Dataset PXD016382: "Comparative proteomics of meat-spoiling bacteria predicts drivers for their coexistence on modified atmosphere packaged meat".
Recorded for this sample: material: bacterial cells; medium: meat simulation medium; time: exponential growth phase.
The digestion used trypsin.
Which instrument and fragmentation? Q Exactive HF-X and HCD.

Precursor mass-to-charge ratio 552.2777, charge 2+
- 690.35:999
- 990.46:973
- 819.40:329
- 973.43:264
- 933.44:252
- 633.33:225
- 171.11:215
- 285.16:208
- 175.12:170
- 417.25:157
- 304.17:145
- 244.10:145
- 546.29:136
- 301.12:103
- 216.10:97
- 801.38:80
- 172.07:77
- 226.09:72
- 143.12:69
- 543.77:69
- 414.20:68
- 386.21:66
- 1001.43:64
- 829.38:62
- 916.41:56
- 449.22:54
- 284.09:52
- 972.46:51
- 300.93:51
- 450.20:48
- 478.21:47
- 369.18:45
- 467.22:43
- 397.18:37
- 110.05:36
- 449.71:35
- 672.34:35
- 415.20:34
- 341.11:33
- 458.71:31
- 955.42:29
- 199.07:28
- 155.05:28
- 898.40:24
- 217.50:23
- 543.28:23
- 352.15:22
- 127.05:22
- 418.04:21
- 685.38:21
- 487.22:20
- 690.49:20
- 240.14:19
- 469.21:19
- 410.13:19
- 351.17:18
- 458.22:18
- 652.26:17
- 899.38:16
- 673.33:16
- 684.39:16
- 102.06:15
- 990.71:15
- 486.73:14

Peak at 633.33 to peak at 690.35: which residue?
The distance between the peaks is 57.02, which fits the residue mass of glycine (G), 57.02.

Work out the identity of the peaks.
690.35  y6
990.46  y9
819.40  y7
973.43  y9-NH3
933.44  y8
633.33  y5
171.11  b2
285.16  b3
175.12  y1
417.25  y3
304.17  y2
244.10  NE internal
546.29  y4
301.12  GNE internal
216.10  NE-CO internal
801.38  y7-H2O
172.07  GN internal
226.09  NE-H2O internal
143.12  a2
543.77  parent-NH3++
414.20  b4
386.21  a4
916.41  y8-NH3
972.46  y9-H2O
467.22  y8++
397.18  b4-NH3
672.34  y6-H2O
458.71  y8-NH3++
543.28  parent-H2O++
487.22  y9-NH3++
458.22  y8-H2O++
102.06  Imm-E
486.73  y9-H2O++

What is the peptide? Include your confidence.
- IGNEGSEIER [0.99]

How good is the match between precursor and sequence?
That is an error of +13.9 ppm, since the calculated m/z is 552.2700.

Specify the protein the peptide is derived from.
Lactonase family protein (KII88_00795, A0AB35FXC4, Leuconostoc gelidum), residues 270 to 279.

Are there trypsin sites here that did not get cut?
The peptide contains none.